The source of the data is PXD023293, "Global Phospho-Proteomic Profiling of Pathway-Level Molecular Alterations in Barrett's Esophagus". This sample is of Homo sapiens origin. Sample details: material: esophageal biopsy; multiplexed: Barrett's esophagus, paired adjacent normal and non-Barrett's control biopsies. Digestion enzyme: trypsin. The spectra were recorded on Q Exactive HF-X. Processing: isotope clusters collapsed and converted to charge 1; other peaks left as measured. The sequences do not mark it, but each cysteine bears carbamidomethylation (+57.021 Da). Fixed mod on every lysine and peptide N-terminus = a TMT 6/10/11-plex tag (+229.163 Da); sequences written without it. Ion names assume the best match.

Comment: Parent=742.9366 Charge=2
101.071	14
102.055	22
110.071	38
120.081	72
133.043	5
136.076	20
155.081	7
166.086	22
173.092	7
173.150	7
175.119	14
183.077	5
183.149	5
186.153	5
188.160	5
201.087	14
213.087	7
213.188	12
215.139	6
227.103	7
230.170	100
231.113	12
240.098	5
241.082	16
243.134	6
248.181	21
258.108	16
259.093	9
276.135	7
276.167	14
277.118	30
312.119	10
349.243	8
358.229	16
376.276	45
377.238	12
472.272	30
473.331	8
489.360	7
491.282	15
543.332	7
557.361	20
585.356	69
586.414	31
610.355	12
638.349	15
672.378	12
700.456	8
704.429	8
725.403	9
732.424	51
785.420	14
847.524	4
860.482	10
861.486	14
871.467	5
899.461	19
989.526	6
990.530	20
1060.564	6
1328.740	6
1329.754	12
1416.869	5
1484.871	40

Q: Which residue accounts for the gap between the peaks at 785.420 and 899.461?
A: The gap amounts to 114.041; the matching residue is asparagine (N) at residue mass 114.043.

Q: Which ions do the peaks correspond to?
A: y1 at 376.276, y2 at 489.360, y3 at 586.414, y4 at 700.456, y5 at 847.524, b1 at 377.238, b2 at 491.282, b3 at 638.349, b4 at 785.420, b5 at 899.461, a1 at 349.243, a3 at 610.355, a5 at 871.467, p at 1484.871, immonium F at 120.081, whole tag at 230.170

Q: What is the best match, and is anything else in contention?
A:
1. FNFFNPLK [very strong, 99%]

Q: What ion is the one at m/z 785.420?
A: The signal at m/z 785.420 is annotated b4: the first 4 residues (FNFF), charge 1+.

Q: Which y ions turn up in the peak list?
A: y1, y2, y3, y4 and y5.

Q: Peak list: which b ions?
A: b1, b2, b3, b4 and b5.

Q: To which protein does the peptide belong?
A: Nucleosome assembly protein 1-like 4 (NAP1L4, Q99733), residues 290 to 297.